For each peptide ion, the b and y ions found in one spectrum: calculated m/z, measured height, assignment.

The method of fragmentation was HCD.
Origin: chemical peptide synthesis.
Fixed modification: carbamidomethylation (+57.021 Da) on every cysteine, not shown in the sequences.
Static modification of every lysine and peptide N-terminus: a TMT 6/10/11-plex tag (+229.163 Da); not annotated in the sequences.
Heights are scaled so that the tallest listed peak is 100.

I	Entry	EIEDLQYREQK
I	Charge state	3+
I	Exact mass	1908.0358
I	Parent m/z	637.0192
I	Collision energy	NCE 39
|m/z|интенсивность|отнесение|
|:---|:---|:---|
|359.213|36|b1|
|376.276|24|y1|
|395.243|5|y4^2|
|472.297|16|b2|
|476.774|6|y5^2|
|504.334|20|y2|
|540.804|3|y6^2|
|597.346|100|y7^2|
|601.339|18|b3|
|633.377|28|y3|
|638.840|5|b8^2|
|654.859|12|y8^2|
|703.362|3|b9^2|
|716.366|99|b4|
|719.380|8|y9^2|
|767.391|3|b10^2|
|775.922|20|y10^2|
|829.450|17|b5|
|952.541|2|y5|
|957.509|11|b6|
|1120.572|3|b7|

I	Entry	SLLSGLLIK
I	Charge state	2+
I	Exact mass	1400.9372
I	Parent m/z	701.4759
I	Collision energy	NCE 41
|m/z|интенсивность|отнесение|
|:---|:---|:---|
|317.202|66|b1|
|376.276|100|y1|
|430.286|58|b2|
|489.360|44|y2|
|543.378|32|y8^2|
|602.444|31|y3|
|630.402|20|b4|
|687.424|42|b5|
|715.528|9|y4|
|800.508|50|b6|
|859.581|39|y6|
|913.592|47|b7|
|972.665|18|y7|
|1026.676|15|b8|
|1085.750|5|y8|

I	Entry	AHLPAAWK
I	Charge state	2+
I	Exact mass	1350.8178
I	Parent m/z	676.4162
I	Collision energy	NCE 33
|m/z|интенсивность|отнесение|
|:---|:---|:---|
|301.207|29|b1|
|376.276|18|y1|
|401.245|2|y5^2|
|438.266|68|b2|
|526.316|4|y7^2|
|551.350|73|b3|
|562.355|15|y2|
|633.392|10|y3|
|648.403|2|b4|
|704.429|5|y4|
|719.440|4|b5|
|790.477|5|b6|
|801.482|100|y5|
|914.566|12|y6|
|976.557|2|b7|
|1051.625|7|y7|

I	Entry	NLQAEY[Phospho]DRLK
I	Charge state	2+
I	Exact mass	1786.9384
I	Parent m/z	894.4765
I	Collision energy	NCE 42
|m/z|интенсивность|отнесение|
|:---|:---|:---|
|344.213|100|b1|
|376.276|51|y1|
|457.297|38|b2|
|489.360|21|y2|
|585.356|41|b3|
|602.302|2|y7^2|
|645.461|47|y3|
|650.300|6|b8^2|
|656.393|12|b4|
|760.488|3|y4|
|785.435|13|b5|
|1003.518|2|y5|
|1028.465|3|b6|
|1132.560|2|y6|
|1143.492|6|b7|
|1203.597|7|y7|
|1444.740|4|y9|

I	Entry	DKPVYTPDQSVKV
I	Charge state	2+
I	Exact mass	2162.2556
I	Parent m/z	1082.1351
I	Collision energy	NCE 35
|m/z|интенсивность|отнесение|
|:---|:---|:---|
|345.197|32|b1|
|475.344|56|y2|
|574.413|20|y3|
|661.445|20|y4|
|702.455|60|b2|
|789.503|54|y5|
|898.576|29|b4|
|910.040|100|y12^2|
|1001.583|61|y7|
|1023.596|26|b12^2|
|1061.640|25|b5|
|1162.687|22|b6|
|1265.694|16|y9|
|1374.767|45|b8|
|1461.815|32|y11|
|1502.826|13|b9|

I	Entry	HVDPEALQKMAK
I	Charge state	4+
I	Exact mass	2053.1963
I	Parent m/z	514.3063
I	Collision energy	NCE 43
|m/z|интенсивность|отнесение|
|:---|:---|:---|
|184.118|9|b1^2|
|233.652|3|b2^2|
|291.166|62|b3^2|
|339.692|10|b4^2|
|367.229|85|b1|
|376.276|44|y1|
|404.214|10|b5^2|
|439.732|3|b6^2|
|447.313|23|y2|
|466.298|18|b2|
|468.309|26|y4^2|
|496.274|2|b7^2|
|532.339|29|y5^2|
|578.353|20|y3|
|581.324|100|b3|
|588.881|20|y6^2|
|624.399|22|y7^2|
|678.377|2|b4|
|688.920|8|y8^2|
|737.447|4|y9^2|
|807.420|8|b5|
|878.457|5|b6|
|935.611|2|y4|

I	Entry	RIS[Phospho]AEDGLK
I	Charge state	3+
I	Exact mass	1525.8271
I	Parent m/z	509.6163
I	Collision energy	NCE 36
|m/z|интенсивность|отнесение|
|:---|:---|:---|
|193.639|32|b1^2|
|245.184|2|y2^2|
|250.181|6|b2^2|
|333.681|4|b3^2|
|376.276|100|y1|
|386.271|14|b1|
|433.720|8|b5^2|
|489.360|17|y2|
|491.234|2|b6^2|
|546.381|65|y3|
|661.408|23|y4|
|790.451|4|y5|
|861.488|13|y6|

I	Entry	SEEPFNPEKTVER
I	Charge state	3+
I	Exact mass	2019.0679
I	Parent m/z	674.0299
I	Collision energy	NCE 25
|m/z|интенсивность|отнесение|
|:---|:---|:---|
|175.119|45|y1|
|317.202|6|b1|
|431.271|30|y5^2|
|446.245|14|b2|
|544.319|36|y7^2|
|575.287|66|b3|
|601.341|9|y8^2|
|723.401|96|y10^2|
|758.906|8|b9^2|
|787.922|21|y11^2|
|819.409|18|b5|
|852.444|10|y12^2|
|858.964|11|b11^2|
|923.485|100|b12^2|
|1087.631|19|y7|
|1159.547|15|b8|

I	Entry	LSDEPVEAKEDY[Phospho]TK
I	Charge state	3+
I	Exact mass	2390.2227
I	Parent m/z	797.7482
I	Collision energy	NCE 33
|m/z|интенсивность|отнесение|
|:---|:---|:---|
|343.254|40|b1|
|376.276|23|y1|
|430.286|11|b2|
|477.323|7|y2|
|545.313|100|b3|
|661.344|18|y6^2|
|674.356|53|b4|
|696.862|58|y7^2|
|714.411|50|b9^2|
|720.353|52|y3|
|761.384|11|y8^2|
|778.932|44|b10^2|
|835.380|23|y4|
|836.446|86|b11^2|
|859.444|55|y10^2|
|870.477|11|b6|
|923.966|51|y11^2|
|957.961|5|b12^2|
|964.423|5|y5|
|981.479|11|y12^2|
|999.520|24|b7|
|1008.484|8|b13^2|
|1024.995|38|y13^2|
|1070.557|21|b8|